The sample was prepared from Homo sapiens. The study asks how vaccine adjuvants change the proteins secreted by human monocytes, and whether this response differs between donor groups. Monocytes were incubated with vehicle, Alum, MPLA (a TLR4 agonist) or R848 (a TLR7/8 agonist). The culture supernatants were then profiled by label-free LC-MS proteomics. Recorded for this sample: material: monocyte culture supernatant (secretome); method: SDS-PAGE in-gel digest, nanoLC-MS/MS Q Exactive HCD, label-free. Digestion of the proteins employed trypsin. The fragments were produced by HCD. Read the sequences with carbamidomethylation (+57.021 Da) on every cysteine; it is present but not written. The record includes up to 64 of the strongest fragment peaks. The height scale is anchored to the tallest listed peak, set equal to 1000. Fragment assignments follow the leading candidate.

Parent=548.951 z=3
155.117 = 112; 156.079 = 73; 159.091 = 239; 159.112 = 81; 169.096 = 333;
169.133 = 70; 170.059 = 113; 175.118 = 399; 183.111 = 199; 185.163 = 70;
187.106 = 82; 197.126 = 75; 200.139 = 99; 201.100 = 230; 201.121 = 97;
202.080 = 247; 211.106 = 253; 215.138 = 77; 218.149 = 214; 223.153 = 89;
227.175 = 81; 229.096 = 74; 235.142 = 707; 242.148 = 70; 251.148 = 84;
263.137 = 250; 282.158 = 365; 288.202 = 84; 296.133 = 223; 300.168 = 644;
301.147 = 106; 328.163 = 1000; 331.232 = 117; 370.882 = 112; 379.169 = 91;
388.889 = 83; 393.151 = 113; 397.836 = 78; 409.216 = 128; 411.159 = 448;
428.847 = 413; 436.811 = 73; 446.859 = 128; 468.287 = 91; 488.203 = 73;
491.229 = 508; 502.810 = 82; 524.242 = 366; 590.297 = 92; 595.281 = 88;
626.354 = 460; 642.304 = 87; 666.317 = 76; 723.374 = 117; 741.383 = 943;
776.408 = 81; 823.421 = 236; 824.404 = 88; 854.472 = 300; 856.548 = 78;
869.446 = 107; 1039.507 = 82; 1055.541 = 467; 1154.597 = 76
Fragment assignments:
m/z 328.163: b2+
m/z 741.383: y7+
m/z 235.142: YV-CO internal
m/z 300.168: a2+
m/z 491.229: b3+
m/z 1055.541: y10+
m/z 626.354: y6+
m/z 411.159: DGTH internal
m/z 169.096: VS-H2O internal
m/z 854.472: y8+
m/z 263.137: YV internal
m/z 202.080: SN internal
m/z 159.091: immonium W
m/z 296.133: GTH internal
m/z 218.149: y2+
m/z 409.216: GTHI internal
m/z 723.374: y7-H2O+
m/z 331.232: y3+
m/z 301.147: VSN internal
m/z 200.139: y2-H2O+
m/z 201.121: y2-NH3+
m/z 590.297: b4+
m/z 468.287: y4+
m/z 223.153: HI-CO internal
m/z 251.148: HI internal
m/z 187.106: VS internal
m/z 159.112: VS-CO internal
m/z 1154.597: y11+
Candidates:
- [+42.0106]-VWYVSNIDGTHIAK - almost certain
Mods: acetylation on the N-terminus
Formula: C76H113N19O22
Matched intensity: 63%
Protein's organism: Homo sapiens
Residues the ladder does not order: V1-W2, S5-N6, G9-T10, A13-K14